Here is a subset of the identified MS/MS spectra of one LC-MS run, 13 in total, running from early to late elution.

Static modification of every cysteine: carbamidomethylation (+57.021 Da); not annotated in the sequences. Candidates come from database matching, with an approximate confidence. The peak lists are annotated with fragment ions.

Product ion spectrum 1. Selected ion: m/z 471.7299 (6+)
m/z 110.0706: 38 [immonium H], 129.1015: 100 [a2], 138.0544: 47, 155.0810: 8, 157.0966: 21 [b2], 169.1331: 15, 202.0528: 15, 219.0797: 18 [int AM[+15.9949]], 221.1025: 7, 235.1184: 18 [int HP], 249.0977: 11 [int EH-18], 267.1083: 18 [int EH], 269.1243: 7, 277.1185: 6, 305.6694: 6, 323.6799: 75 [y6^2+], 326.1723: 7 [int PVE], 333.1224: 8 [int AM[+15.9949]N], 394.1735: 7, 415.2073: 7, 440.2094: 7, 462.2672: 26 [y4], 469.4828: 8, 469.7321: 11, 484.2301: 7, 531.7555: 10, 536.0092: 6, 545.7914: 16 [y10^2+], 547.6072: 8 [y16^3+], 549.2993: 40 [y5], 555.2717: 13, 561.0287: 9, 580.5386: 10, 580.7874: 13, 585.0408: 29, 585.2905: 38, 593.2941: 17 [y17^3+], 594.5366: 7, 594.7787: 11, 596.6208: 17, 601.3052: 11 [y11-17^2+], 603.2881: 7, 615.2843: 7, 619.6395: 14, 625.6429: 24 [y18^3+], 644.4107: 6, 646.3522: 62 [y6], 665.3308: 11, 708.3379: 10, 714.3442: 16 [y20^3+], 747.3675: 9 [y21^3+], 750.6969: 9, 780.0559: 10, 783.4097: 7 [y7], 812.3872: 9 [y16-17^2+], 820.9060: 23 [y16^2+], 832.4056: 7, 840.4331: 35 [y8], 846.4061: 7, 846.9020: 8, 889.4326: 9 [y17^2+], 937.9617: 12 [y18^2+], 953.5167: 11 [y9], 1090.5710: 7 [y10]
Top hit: GVAM[+15.9949]NPVEHPHGGGNHQHIGHPSTVSR
Reliability: 0.99

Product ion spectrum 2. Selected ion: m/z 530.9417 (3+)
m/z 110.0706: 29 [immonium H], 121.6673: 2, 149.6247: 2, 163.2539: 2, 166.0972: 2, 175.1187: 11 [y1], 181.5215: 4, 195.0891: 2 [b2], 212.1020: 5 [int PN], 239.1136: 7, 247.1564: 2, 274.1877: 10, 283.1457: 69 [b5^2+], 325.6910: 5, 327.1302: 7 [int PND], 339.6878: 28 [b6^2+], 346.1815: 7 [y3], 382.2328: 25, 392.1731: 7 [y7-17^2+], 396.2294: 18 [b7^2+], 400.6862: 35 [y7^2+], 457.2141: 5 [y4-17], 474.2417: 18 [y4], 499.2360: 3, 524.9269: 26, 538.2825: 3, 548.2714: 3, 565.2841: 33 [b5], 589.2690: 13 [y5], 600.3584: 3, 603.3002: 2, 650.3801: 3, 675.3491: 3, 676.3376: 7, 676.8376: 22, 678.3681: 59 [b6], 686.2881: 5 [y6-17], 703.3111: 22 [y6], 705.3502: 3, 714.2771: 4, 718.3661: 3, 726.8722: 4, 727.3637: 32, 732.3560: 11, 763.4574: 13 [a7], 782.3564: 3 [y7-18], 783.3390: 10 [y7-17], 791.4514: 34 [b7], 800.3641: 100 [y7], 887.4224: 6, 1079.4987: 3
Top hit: HGRVDIIPNDQGNR
Reliability: 0.99

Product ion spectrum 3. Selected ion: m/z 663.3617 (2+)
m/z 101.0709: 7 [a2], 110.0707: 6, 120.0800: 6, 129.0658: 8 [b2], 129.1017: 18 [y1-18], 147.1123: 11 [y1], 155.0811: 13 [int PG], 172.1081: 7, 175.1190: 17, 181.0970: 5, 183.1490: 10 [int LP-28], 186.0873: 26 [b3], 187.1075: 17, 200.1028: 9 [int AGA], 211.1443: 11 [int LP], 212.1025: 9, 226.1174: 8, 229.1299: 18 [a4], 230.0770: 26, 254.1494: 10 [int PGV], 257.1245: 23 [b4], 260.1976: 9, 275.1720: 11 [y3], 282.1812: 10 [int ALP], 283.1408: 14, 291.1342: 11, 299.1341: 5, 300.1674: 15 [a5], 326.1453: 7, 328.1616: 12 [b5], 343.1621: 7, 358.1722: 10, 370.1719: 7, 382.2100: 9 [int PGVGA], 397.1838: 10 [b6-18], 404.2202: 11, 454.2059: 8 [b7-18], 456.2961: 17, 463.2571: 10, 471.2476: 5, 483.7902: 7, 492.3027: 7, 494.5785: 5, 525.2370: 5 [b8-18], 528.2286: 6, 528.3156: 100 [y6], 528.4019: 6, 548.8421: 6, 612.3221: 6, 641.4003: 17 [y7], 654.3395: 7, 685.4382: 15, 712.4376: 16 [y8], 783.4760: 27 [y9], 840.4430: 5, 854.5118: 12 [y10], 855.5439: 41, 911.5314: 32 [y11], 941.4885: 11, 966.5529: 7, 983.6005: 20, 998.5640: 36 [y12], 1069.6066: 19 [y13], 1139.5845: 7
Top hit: GAGAASGAAALPGVGAK
Reliability: 0.99

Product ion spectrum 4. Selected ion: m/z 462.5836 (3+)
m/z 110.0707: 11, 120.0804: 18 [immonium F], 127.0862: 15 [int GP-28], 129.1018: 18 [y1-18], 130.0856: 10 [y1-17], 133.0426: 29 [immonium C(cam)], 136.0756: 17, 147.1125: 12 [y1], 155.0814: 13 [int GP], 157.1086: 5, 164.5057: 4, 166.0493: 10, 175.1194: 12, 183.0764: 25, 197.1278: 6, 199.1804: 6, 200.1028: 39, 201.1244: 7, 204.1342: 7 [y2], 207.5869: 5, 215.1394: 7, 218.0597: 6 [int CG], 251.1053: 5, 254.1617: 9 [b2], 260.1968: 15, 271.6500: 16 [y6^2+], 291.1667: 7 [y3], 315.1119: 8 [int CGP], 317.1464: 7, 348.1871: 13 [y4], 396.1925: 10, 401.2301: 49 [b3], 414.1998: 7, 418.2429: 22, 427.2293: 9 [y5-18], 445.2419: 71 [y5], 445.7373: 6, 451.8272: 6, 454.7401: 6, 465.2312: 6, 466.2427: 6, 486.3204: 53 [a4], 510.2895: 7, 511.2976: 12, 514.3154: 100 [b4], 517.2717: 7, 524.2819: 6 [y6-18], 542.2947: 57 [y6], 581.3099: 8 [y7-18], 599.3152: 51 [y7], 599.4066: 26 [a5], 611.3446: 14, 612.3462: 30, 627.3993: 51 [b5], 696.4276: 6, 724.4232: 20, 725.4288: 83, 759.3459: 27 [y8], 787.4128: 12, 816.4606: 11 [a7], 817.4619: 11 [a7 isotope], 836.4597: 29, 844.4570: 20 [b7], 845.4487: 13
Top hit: RPFILCGPPGSGK
Reliability: 0.99

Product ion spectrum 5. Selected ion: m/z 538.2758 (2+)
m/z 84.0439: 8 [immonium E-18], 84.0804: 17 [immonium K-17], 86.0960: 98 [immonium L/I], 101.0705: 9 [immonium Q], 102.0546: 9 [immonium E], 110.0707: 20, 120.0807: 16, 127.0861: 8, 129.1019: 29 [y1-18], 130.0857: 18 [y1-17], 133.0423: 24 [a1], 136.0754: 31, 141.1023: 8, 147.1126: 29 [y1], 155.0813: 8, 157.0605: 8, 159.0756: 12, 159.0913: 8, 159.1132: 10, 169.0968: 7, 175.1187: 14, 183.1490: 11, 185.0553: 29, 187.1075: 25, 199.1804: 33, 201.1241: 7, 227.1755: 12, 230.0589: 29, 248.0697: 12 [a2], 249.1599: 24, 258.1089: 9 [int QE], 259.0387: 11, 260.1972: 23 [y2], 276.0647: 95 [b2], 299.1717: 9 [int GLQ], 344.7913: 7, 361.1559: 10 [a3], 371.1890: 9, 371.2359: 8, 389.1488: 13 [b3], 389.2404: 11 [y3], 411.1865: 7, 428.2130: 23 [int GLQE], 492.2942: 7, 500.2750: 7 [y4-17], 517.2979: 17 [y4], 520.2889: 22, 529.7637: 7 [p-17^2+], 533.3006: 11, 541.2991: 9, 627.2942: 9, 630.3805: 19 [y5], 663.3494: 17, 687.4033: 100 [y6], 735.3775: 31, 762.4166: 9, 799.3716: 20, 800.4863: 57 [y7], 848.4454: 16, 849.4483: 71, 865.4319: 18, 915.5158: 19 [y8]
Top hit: CDIGLQEIK
Reliability: 0.99

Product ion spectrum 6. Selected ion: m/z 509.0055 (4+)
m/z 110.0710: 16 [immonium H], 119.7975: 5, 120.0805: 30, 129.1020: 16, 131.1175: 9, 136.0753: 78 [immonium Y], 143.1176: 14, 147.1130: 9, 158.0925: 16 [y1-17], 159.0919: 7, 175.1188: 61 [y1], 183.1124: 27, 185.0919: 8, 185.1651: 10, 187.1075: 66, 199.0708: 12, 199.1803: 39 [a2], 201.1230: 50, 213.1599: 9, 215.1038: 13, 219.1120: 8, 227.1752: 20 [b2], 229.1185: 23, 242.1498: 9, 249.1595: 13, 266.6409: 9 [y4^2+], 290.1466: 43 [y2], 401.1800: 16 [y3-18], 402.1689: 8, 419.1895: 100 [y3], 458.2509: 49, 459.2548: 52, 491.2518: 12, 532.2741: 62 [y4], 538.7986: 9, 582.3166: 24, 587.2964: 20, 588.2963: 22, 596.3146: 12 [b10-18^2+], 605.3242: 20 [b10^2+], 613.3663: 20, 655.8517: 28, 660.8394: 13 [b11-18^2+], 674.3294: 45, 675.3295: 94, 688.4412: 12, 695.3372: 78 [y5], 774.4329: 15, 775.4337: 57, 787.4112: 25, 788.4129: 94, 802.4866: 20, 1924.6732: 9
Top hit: IILHMKEDQTEYLEDR
Reliability: 0.90

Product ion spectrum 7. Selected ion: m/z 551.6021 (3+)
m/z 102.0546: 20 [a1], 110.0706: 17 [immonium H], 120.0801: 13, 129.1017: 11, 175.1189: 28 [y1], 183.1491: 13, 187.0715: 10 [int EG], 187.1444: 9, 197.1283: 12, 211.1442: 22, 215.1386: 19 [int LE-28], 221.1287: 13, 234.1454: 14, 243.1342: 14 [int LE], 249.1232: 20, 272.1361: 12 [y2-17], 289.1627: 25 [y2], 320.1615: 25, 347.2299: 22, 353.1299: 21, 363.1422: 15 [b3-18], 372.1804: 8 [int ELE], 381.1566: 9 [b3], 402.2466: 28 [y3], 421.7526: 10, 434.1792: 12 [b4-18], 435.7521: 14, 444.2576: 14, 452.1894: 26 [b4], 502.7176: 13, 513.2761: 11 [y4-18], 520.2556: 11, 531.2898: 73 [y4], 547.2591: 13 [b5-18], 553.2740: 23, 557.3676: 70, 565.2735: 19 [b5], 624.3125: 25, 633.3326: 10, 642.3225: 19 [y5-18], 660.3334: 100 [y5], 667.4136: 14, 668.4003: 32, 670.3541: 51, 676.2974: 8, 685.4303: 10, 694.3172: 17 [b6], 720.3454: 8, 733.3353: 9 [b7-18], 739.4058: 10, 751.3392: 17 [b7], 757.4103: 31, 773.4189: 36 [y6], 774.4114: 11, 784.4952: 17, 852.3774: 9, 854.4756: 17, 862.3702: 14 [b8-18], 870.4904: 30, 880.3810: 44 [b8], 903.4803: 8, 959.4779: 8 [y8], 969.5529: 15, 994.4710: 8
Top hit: ENHALEGELEELNR
Reliability: 0.99

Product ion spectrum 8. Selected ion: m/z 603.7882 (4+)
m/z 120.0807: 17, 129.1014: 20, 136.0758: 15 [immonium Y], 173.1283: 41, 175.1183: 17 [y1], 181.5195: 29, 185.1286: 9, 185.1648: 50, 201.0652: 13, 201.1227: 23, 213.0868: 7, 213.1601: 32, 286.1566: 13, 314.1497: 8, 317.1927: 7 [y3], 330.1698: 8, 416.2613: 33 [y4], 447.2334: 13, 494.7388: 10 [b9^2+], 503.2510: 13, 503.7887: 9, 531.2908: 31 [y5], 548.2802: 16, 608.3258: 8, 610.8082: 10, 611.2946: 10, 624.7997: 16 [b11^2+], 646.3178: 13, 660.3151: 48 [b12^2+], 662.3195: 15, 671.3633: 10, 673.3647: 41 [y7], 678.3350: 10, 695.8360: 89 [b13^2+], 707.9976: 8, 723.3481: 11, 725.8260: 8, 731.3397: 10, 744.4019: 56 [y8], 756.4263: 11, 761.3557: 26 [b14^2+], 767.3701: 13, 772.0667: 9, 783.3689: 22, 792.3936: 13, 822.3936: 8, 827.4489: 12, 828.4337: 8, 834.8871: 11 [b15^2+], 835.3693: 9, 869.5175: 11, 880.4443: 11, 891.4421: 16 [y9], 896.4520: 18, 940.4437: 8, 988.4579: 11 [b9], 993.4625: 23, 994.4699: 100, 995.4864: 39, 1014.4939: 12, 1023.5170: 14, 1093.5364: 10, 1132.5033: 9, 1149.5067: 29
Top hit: VKADRDESSPYAAMM[+15.9949]AAADVAAR
Reliability: 0.99

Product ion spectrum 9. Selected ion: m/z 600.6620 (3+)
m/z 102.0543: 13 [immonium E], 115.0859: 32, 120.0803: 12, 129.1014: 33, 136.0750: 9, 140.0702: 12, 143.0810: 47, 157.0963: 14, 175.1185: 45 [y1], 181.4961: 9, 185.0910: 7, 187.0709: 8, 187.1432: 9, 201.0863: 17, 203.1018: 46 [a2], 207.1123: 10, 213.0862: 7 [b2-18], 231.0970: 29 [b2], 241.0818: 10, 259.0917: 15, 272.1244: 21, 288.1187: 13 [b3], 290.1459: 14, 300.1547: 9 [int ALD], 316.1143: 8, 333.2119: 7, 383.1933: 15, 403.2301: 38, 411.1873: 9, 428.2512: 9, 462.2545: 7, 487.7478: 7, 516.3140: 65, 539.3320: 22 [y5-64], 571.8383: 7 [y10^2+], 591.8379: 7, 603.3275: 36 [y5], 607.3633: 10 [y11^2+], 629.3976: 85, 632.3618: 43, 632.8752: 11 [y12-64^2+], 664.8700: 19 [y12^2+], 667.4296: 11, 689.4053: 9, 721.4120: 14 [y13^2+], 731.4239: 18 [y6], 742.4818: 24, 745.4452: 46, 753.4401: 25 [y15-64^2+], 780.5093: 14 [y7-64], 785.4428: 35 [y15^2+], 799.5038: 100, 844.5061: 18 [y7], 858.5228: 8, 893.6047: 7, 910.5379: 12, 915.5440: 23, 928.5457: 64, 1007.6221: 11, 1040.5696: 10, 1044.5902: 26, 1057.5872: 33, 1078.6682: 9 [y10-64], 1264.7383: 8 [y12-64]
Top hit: TEGALDAANLLKPM[+15.9949]LAR
Reliability: 0.99
Likely interfering peptide: AAEEGLLLLDR (2+), giving 143.0810 -> b2 | 272.1244 -> b3 | 290.1459 -> y2 | 403.2301 -> y3 | 516.3140 -> y4 | 629.3976 -> y5 | 742.4818 -> y6 | 799.5038 -> y7 | 928.5457 -> y8 | 1057.5872 -> y9

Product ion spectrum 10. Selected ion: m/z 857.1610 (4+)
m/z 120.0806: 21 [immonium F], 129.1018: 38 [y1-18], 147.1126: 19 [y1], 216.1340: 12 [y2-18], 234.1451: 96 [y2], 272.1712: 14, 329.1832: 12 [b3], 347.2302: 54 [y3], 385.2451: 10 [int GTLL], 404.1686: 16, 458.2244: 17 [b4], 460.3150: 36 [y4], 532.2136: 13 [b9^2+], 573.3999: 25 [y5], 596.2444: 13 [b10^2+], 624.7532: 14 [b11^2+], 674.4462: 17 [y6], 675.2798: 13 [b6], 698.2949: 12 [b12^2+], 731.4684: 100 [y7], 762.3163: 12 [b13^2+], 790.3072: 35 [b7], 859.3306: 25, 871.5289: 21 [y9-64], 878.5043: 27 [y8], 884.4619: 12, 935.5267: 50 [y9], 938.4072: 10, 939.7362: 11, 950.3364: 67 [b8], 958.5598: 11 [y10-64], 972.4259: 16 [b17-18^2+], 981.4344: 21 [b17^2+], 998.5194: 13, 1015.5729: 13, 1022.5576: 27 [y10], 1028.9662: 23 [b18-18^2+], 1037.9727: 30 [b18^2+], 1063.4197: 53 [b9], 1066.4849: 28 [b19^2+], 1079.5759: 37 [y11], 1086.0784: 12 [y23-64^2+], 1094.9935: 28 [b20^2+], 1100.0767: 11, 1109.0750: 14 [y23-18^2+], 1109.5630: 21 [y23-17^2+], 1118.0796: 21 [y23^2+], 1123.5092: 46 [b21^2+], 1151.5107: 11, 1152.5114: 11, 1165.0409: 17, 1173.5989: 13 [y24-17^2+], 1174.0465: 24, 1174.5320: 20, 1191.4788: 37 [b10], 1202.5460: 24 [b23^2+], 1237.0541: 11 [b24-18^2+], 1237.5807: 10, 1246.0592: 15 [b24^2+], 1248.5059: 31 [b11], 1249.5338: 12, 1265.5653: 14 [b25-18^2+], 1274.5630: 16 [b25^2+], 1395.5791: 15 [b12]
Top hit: KEAEGCDCLQGFQITHSLGGGTGSGM[+15.9949]GTLLISK
Reliability: 0.99

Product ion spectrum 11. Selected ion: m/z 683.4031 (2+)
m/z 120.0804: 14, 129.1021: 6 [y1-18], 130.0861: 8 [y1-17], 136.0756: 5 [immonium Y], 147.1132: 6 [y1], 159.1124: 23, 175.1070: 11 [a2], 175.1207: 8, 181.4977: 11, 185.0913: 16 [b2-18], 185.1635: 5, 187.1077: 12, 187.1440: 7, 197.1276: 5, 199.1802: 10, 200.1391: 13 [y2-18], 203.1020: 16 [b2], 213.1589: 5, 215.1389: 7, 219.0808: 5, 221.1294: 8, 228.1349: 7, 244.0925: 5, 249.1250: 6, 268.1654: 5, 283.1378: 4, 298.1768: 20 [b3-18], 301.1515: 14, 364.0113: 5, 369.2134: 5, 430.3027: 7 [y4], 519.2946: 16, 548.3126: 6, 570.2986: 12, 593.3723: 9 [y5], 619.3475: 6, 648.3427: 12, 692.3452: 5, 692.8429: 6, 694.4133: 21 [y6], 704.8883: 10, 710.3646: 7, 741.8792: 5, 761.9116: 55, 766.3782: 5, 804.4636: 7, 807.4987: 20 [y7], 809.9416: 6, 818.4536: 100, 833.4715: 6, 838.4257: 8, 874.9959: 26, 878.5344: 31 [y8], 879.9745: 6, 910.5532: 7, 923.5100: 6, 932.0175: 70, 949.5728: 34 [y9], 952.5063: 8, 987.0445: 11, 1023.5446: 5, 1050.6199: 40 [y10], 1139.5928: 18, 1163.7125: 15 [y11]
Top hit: TTLTAAITYVLAK
Reliability: 0.99

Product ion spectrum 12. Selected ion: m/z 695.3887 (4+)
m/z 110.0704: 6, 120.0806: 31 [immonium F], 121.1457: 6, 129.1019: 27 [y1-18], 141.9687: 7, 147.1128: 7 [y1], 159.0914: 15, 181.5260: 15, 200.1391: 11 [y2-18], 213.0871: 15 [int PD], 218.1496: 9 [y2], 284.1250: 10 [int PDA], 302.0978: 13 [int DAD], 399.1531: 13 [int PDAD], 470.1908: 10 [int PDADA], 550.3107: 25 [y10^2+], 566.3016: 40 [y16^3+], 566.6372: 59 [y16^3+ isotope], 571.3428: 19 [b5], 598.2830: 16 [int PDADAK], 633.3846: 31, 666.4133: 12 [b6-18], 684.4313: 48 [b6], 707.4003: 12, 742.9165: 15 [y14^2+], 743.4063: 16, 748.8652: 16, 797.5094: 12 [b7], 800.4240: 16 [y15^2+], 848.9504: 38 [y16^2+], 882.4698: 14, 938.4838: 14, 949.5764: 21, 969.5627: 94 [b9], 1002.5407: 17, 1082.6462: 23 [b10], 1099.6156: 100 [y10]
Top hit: KVTLEILGDLPDADAKPPDNVLFVAK
Reliability: 0.90

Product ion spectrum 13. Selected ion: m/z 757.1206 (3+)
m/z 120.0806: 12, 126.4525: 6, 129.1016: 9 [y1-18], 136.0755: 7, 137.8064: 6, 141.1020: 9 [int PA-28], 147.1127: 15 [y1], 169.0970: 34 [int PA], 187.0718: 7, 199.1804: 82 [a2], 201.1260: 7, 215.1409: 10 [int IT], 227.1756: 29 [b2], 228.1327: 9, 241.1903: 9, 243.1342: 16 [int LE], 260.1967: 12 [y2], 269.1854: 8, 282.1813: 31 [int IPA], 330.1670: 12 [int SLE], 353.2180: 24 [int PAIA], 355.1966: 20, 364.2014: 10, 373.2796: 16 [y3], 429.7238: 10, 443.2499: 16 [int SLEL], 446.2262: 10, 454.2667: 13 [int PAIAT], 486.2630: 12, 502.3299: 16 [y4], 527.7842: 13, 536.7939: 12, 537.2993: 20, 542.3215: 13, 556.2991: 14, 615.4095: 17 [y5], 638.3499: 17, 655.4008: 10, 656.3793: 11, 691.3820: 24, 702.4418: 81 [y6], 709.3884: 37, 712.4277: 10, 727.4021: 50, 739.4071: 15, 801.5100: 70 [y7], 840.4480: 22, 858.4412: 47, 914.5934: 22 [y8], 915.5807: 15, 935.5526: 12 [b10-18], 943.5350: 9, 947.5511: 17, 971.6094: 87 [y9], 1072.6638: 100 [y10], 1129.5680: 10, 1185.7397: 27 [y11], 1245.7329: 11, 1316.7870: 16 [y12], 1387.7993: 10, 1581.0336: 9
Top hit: IIPAIATTTAMITGLVSLELLK
Reliability: 0.99

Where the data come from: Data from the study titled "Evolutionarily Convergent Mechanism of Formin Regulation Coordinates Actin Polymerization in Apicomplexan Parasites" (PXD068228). This one is from Toxoplasma gondii ME49. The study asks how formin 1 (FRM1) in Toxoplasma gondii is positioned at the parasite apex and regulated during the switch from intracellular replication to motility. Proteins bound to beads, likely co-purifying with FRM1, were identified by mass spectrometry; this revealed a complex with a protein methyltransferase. enzyme=trypsin. These spectra were measured on Orbitrap Eclipse.